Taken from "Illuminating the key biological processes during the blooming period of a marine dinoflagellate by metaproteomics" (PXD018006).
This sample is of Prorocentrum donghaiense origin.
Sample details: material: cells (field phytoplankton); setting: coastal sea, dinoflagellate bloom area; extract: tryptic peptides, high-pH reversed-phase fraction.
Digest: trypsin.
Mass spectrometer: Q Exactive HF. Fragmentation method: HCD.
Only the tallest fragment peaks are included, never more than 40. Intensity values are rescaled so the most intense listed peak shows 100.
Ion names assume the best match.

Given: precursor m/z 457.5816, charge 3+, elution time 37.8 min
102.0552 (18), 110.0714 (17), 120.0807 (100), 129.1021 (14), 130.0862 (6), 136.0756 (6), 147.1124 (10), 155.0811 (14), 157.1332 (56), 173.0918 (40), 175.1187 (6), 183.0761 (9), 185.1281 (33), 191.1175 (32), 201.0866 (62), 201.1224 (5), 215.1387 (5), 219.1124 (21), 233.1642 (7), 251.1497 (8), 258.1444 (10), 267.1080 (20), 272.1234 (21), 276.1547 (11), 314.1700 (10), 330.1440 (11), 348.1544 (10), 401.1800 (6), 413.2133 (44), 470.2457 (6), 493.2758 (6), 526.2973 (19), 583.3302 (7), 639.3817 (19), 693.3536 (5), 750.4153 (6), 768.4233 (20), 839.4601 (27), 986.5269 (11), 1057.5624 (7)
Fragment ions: 120.0807 immonium F | 201.0866 int. AE | 157.1332 a2+ | 413.2133 y3+ | 173.0918 int. AE-CO | 185.1281 b2+ | 191.1175 int. AF-CO | 839.4601 y7+ | 272.1234 int. AEA | 219.1124 int. AF | 768.4233 y6+ | 267.1080 int. HE | 639.3817 y5+ | 526.2973 y4+ | 102.0552 immonium E | 110.0714 immonium H | 129.1021 y1-H2O+ | 276.1547 y2+ | 986.5269 y8+ | 330.1440 int. EAF-H2O | 258.1444 y2-H2O+ | 314.1700 b3+ | 147.1124 y1+ | 348.1544 int. EAF | 183.0761 int. AE-H2O | 251.1497 int. IH | 1057.5624 y9+ | 493.2758 int. ELIH | 130.0862 y1-NH3+ | 750.4153 y6-H2O+
Call: LAEAFAELIHEK - very high, 99%
Formula: C63H99N15O19; Theoretical neutral mass: 1369.7242 Da; Error: -0.9 ppm; Residues the ladder does not order: L1-A2